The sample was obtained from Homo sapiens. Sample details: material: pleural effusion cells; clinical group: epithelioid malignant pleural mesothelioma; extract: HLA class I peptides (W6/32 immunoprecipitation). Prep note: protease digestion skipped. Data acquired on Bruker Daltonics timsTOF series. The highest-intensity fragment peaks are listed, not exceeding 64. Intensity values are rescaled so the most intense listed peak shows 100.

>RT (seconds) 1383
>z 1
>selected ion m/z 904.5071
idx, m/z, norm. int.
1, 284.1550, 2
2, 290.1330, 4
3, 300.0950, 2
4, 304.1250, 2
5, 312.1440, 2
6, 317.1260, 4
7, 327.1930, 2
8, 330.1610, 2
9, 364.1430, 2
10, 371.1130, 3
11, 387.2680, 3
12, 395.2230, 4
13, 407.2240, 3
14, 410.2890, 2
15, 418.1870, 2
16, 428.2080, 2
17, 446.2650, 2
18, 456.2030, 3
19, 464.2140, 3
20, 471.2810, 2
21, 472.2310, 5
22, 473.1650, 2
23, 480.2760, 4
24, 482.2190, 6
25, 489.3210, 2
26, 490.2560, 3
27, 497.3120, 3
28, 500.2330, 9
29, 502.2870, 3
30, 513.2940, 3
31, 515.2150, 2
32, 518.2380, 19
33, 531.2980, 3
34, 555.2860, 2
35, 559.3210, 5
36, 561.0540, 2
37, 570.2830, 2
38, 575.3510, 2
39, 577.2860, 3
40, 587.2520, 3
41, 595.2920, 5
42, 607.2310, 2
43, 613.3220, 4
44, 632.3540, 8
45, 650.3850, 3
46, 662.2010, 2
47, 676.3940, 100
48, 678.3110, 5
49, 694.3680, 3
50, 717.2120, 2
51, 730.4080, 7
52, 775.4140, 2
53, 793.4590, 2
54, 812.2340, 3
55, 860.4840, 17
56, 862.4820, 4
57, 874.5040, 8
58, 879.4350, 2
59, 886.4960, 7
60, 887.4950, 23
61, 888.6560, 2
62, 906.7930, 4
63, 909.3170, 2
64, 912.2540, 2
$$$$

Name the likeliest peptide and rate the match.
IDTSTIVR
ID confidence: firm

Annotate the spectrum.
676.3940: y_6; 887.4950: p-17; 518.2380: b_5; 500.2330: b_5-18; 730.4080: b_7; 886.4960: p-18; 613.3220: b_6-18; 290.1330: int TST; 387.2680: y_3; 575.3510: y_5; 330.1610: b_3; 471.2810: y_4-17